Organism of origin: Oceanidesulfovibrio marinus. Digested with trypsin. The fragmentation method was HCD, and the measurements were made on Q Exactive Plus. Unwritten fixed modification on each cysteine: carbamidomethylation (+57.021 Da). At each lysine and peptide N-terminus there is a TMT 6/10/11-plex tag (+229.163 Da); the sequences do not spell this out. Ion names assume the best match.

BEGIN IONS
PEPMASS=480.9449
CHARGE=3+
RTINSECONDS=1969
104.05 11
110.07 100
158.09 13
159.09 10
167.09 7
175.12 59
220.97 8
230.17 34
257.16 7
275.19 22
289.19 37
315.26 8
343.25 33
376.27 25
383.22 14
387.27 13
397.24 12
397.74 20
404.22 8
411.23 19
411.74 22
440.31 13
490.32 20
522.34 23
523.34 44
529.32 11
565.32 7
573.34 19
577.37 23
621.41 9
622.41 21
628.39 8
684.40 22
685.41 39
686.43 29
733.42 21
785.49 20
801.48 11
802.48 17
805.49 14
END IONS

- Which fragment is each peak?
  104.05 -> imm(M), 110.07 -> imm(H), 159.09 -> imm(W), 230.17 -> intact tag, 289.19 -> b3++, 315.26 -> a1, 343.25 -> b1, 376.27 -> y1, 383.22 -> b5++, 440.31 -> b2, 490.32 -> y2, 577.37 -> b3, 733.42 -> y4

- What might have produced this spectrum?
  1. IPHMGWNK - 0.99

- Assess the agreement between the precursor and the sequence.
  Expected m/z 480.9444; deviation +1.1 ppm.

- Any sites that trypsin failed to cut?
  No.

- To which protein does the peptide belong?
  Imidazole glycerol phosphate synthase subunit HisH (hisH, A0A6P1ZDC4), residues 121 to 128.

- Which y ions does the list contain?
  y1, y2 and y4.